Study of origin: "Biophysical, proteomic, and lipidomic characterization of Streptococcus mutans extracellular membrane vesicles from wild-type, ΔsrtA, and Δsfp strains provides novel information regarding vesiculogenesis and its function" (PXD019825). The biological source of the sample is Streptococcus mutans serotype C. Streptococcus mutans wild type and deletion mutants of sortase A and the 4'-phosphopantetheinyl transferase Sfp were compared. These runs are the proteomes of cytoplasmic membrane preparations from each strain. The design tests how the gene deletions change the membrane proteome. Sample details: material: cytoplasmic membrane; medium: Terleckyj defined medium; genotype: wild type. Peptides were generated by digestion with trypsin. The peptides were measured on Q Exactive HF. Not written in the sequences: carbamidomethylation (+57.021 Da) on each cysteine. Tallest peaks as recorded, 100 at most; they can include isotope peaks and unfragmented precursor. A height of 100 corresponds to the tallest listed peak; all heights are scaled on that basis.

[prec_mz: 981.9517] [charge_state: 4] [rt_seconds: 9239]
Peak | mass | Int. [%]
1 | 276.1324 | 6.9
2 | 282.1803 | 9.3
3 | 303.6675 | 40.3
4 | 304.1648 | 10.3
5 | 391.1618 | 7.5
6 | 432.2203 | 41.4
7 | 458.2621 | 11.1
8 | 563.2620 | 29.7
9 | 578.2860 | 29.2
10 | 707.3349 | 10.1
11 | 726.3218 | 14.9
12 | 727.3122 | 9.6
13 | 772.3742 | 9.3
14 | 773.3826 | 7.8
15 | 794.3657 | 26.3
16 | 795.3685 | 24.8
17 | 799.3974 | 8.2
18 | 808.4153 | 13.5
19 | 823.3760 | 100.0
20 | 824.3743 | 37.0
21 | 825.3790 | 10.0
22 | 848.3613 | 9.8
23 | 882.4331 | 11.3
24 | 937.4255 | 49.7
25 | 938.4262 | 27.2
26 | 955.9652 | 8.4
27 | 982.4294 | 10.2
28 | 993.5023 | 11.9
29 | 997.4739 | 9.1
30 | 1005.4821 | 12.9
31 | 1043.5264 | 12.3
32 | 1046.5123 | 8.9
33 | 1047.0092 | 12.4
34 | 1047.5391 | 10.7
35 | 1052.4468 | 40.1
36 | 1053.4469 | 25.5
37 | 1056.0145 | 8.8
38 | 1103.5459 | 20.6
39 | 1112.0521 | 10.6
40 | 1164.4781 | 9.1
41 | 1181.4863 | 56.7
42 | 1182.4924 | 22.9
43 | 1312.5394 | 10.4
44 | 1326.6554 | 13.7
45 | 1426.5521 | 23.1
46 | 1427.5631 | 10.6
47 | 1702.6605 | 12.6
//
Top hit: TKEVNAESALKEVTDM[+15.9949]FVTLFENMEDNPYMQER - 90%
Chemical formula: C168H262N42O60S3
Mass error: -3.2 ppm
Explained intensity: 71%
Bond coverage: 15 of 32
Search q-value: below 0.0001
Protein match: Phosphoenolpyruvate-protein phosphotransferase (ptsI, P45595)
Explained peaks: [(304.1648, "y2"), (432.2203, "y3"), (563.2620, "y4"), (726.3218, "y5"), (823.3760, "y6"), (937.4255, "y7"), (1052.4468, "y8"), (1181.4863, "y9"), (1312.5394, "y10"), (1426.5521, "y11"), (1702.6605, "y13"), (458.2621, "b4"), (772.3742, "b7"), (1043.5264, "b10"), (808.4153, "b15^2"), (1112.0521, "b20^2"), (1164.4781, "y9-NH3"), (799.3974, "b15-H2O^2"), (1046.5123, "b19-H2O^2"), (1047.0092, "b19-NH3^2"), (1103.5459, "b20-NH3^2"), (391.1618, "int. FEN"), (773.3826, "b7 13C"), (824.3743, "y6 13C"), (825.3790, "y6 13C2"), (938.4262, "y7 13C"), (1053.4469, "y8 13C"), (1182.4924, "y9 13C"), (1427.5631, "y11 13C")]